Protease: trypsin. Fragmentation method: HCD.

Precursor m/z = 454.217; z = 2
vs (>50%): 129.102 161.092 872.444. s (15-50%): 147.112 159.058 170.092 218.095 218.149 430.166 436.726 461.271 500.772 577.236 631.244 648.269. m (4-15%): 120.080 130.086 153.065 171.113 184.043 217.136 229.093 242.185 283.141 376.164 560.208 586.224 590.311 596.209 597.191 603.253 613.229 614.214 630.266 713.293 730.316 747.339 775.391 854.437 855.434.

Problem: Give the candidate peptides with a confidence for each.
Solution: {"SNNNFAVAA": "almost certain"}

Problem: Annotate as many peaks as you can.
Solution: {"y2": 161.092, "b4": 430.166, "b5": 577.236, "b6": 648.269, "b7": 747.339, "b5-NH3": 560.208, "b6-H2O": 630.266, "b6-NH3": 631.244, "b7-NH3": 730.316, "imm F": 120.080}